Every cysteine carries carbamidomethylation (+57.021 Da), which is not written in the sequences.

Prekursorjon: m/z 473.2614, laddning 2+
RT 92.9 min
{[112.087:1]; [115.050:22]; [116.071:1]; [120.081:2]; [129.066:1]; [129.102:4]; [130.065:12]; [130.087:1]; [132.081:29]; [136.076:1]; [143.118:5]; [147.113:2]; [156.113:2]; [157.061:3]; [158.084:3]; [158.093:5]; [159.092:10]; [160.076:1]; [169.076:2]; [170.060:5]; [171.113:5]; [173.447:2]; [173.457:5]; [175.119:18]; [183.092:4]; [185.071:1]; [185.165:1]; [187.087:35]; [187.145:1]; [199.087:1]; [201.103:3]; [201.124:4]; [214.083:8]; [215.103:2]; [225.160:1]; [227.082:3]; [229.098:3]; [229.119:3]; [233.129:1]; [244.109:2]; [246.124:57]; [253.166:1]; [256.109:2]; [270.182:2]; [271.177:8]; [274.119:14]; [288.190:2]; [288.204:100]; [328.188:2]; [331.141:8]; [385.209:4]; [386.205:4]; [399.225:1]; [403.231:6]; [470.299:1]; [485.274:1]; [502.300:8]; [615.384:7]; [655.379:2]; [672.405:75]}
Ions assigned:
ion	m/z
imm(R-NH3)	112.087
internal-GL-CO	143.118
y1-NH3	158.093
imm(W)	159.092
internal-GL	171.113
y1	175.119
internal-DL-CO	201.124
internal-VD	215.103
internal-DL	229.119
internal-WG	244.109
a2	246.124
b2-H2O	256.109
internal-GLV	270.182
y2-NH3	271.177
b2	274.119
y2	288.204
internal-LVD	328.188
b3	331.141
internal-GLVD	385.209
y3-NH3	386.205
y3	403.231
y4-NH3	485.274
y4	502.300
y5	615.384
y6-NH3	655.379
y6	672.405
Proposed peptide: SWGLVDLR
Certainty: secure, 99%
Other contenders: nothing close
Formula: C43H68N12O12
Mass error: +0.3 ppm
Intensity explained: 68%
Cleavages seen: 6 of 7
Precursor neutral mass: 944.508 Da
Residues whose order the peaks leave open: S1-W2

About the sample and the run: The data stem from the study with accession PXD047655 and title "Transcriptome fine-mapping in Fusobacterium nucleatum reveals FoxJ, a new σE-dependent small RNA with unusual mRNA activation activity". The sample material stems from Fusobacterium nucleatum subsp. nucleatum ATCC 23726. Conditions of this sample: strain: ATCC 23726; material: cells; genome: NZ_CP028109.1. Peptides were produced with trypsin as the protease. Data were collected with HCD fragmentation on Orbitrap Fusion.